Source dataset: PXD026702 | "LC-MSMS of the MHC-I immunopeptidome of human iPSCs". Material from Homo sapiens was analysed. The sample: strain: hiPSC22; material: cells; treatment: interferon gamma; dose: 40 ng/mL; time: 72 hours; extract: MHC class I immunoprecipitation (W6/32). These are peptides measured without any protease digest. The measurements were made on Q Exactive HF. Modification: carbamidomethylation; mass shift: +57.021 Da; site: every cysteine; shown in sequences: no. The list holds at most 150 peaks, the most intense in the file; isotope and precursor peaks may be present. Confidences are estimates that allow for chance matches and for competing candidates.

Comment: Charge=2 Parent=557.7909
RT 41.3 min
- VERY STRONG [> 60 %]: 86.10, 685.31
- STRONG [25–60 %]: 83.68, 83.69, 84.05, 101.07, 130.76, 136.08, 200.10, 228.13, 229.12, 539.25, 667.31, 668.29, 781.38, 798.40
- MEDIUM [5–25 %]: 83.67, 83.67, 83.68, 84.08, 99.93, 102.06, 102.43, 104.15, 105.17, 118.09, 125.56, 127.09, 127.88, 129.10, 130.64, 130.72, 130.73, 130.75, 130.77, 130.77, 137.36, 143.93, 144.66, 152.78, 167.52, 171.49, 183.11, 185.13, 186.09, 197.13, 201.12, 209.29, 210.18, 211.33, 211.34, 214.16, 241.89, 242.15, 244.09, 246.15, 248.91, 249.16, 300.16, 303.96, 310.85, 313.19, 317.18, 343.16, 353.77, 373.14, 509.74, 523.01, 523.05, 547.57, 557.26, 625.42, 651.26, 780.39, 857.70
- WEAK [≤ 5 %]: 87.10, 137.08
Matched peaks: y1 +V = 118.09; y2 +Q = 246.15; y3 +A = 317.18; b2 +QL = 242.15; b3 +A = 313.19; b6 +NEE = 685.31; b7 +I = 798.40; y2-H2O = 228.13; y2-NH3 = 229.12; y3-NH3 = 300.16; b5-NH3 = 539.25; b6-H2O = 667.31; b6-NH3 = 668.29; b7-H2O = 780.39; b7-NH3 = 781.38; a1 = 101.07; a2 = 214.16; int(LA) = 185.13; int(AN) = 186.09; int(AQ) = 200.10; int(NE) = 244.09; int(NEE) = 373.14; E-H2O immonium = 84.05; L/I immonium = 86.10; E immonium = 102.06; L/I immonium isotope = 87.10
Ranked matches:
  QLANEEIAQV [near certain]
Mods: none; Molecular formula: C47H79N13O18; Share of listed intensity explained: 56%; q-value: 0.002; Protein match: Transforming acidic coiled-coil-containing protein 3 (TACC3, Q9Y6A5); Residues: 776-785; Taxon: Homo sapiens; Observed mass: 1113.567 Da